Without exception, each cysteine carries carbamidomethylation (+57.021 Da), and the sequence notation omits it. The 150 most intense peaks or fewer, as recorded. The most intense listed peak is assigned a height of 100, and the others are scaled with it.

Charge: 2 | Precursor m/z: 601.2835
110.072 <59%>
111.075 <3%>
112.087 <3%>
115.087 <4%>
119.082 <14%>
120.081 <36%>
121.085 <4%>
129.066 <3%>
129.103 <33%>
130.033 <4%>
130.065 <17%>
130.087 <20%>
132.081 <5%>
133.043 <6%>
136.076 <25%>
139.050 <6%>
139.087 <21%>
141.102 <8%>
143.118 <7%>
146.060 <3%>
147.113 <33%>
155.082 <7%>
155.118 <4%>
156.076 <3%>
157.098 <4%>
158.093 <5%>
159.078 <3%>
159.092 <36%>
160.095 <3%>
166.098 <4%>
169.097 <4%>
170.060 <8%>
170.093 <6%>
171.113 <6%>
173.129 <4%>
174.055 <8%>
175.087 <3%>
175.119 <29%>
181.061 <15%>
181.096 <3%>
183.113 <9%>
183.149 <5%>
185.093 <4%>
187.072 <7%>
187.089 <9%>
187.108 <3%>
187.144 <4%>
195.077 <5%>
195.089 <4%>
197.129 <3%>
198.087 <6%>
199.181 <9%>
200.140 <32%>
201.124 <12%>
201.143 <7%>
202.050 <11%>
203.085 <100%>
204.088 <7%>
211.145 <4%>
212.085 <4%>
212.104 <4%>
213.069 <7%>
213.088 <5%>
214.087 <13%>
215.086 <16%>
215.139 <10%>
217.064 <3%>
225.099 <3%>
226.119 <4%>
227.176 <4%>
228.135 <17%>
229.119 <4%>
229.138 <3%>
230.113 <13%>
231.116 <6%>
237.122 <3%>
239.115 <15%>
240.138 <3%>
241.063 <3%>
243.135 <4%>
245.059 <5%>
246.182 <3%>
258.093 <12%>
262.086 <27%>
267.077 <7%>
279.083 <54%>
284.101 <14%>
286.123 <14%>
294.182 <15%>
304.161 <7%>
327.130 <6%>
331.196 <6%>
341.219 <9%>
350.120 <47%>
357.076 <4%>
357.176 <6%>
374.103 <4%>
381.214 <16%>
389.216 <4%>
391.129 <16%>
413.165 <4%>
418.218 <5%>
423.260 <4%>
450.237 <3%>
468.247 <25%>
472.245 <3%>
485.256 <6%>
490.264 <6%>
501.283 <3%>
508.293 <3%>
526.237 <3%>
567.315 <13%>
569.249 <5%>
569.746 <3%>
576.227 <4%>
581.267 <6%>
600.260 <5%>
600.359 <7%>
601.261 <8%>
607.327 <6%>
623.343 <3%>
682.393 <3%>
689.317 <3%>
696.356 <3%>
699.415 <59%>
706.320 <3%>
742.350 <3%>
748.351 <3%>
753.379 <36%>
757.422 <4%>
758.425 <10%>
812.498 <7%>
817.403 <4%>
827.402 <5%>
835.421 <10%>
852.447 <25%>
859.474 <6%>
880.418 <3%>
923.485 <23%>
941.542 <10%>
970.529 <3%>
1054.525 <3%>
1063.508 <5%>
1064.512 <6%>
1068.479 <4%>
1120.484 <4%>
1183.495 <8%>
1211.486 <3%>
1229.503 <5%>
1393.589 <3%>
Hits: {"M(ox)MAVGEVSSFK": 0.65, "MM(ox)AVGEVSSFK": 0.35}
Labelled peaks (first sequence): 120.081: imm(F); 121.085: imm(F) 13C; 129.103: y(1)-H2O; 130.087: y(1)-NH3; 147.113: y(1); 215.086: b(2)-CH4SO; 228.135: internal-AVG; 229.138: internal-AVG 13C; 279.083: b(2); 286.123: b(3)-CH4SO; 294.182: y(2); 350.120: b(3); 357.176: internal-AVGE; 381.214: y(3); 418.218: y(8)-NH3++; 450.237: y(4)-H2O; 468.247: y(4); 567.315: y(5); 696.356: y(6); 753.379: y(7); 835.421: y(8)-NH3; 852.447: y(8); 923.485: y(9); 1054.525: y(10)

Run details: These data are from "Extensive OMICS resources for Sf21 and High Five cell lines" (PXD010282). The study covers Spodoptera frugiperda and Trichoplusia ni. Recorded for this sample: strain: Sf21; material: cells; extract: tryptic peptides, high pH reversed-phase prefractionated; method: MaxQuant Andromeda peak list, HCD FTMS. Digest: trypsin. Charge deconvolution was applied to those fragments whose charge was readable.